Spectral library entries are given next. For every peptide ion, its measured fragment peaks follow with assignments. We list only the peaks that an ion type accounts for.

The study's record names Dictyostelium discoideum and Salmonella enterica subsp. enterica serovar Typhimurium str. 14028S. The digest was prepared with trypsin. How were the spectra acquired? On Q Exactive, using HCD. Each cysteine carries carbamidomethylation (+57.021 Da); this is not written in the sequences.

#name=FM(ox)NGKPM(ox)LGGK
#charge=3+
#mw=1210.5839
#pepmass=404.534
# m/z|rel. int.|assignment
120.0807|999|immonium F
129.1020|538|y1-H2O
130.0858|126|y1-NH3
147.1124|168|y1
186.1227|91|y2-H2O
204.1334|79|y2
231.1130|84|b2-CH4SO
261.1548|71|y3
295.1100|20|b2
309.6685|20|y6(2+)
374.2391|68|y4
383.2018|101|precursor-CH4SO(3+)
427.2436|20|y9-CH4SO(2+)
457.2737|18|y5-CH4SO
459.2454|92|y9(2+)
500.7647|110|y10-CH4SO(2+)
532.7632|20|y10(2+)
533.2640|22|y10(2+) M+1
554.3268|189|y6-CH4SO
618.3268|300|y6
Estimated probability: 99%

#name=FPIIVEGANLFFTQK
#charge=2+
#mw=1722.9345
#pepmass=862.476
# m/z|rel. int.|assignment
120.0806|930|immonium F
129.1020|277|y1-H2O
147.1118|220|y1
183.1489|355|internal PI-CO
211.1426|439|internal PI
217.1329|377|a2
245.1274|999|b2
324.2247|410|internal PII
358.2106|967|b3
443.2993|254|a4
471.2958|876|b4
523.2827|234|y4
570.3642|239|b5
670.3499|266|y5
1025.5187|394|y9
1154.5732|748|y10
1253.6548|240|y11
1366.7216|380|y12
Estimated probability: 99%

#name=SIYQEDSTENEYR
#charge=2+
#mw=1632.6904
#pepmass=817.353
# m/z|rel. int.|assignment
101.0712|50|immonium Q
136.0754|999|immonium Y
173.1282|678|a2
175.1186|118|y1
201.1228|318|b2
230.1125|15|internal QE-CO
240.0964|27|internal QE-H2O
258.1085|68|internal QE
292.1283|484|internal YQ
338.1808|186|y2
364.1866|85|b3
373.1331|15|internal QED
421.1711|66|internal YQE
467.2231|65|y3
492.2399|19|b4
536.1988|59|internal YQED
564.2371|15|y4-NH3
581.2644|168|y4
621.2806|14|b5
626.7563|179|y10-H2O(2+)
708.7718|15|y11-NH3(2+)
710.3143|109|y5
717.2860|18|y11(2+)
811.3576|159|y6
880.3713|14|y7-H2O
898.3877|360|y7
995.3937|17|y8-H2O
1013.4144|478|y8
1124.4393|88|y9-H2O
1142.4573|724|y9
1252.4922|27|y10-H2O
1253.4918|130|y10-NH3
1270.5149|248|y10
1433.5750|180|y11
Estimated probability: 99%

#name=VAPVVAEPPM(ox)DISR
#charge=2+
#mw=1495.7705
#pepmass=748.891
# m/z|rel. int.|assignment
143.1172|96|a2
169.0965|31|internal AP
169.1329|512|internal PV-CO
171.1121|116|b2
175.1186|48|y1
197.1278|661|internal PV
199.1437|14|internal VV
201.0866|13|internal AE
268.1645|231|b3
270.1811|28|internal VVA
296.1957|420|internal PVV
300.1541|68|internal VAE
339.2378|151|a4
367.2324|368|b4
375.2333|87|y3
397.2073|38|internal VAEP
416.2040|138|y7(2+)
466.3000|102|b5
496.2760|225|internal PVVAE
537.3386|61|b6
663.8362|64|y12(2+)
666.3746|38|b7
670.3452|26|y6-CH4SO
734.3444|44|y6
767.4011|553|y7-CH4SO
813.3852|31|y7-H2O
831.3996|999|y7
896.4446|112|y8-CH4SO
942.4330|14|y8-H2O
960.4438|179|y8
967.4825|229|y9-CH4SO
1031.4764|369|y9
1066.5485|154|y10-CH4SO
1130.5476|245|y10
1229.6024|35|y11
1326.6582|24|y12
Estimated probability: 99%

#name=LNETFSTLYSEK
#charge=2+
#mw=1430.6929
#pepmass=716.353
# m/z|rel. int.|assignment
102.0551|74|immonium E
120.0803|420|immonium F
129.1019|292|y1-H2O
130.0857|240|y1-NH3
136.0754|377|immonium Y
147.1125|313|y1
187.1425|66|internal TL-CO
200.1389|301|a2
211.1067|481|b2-NH3
215.1382|157|internal TL
216.0974|179|internal NE-CO
226.0816|149|internal NE-H2O
228.1333|999|b2
244.0916|346|internal NE
258.1432|67|y2-H2O
327.1281|174|internal NET-H2O
340.1480|155|b3-NH3
345.1383|71|internal NET
357.1748|197|b3
363.1861|512|y3
441.1935|52|b4-NH3
526.2483|418|y4
639.3295|264|y5
740.3839|287|y6
827.4135|899|y7
974.4793|800|y8
1075.5238|542|y9
1186.5511|85|y10-H2O
1204.5598|468|y10
1318.5959|63|y11
Estimated probability: 99%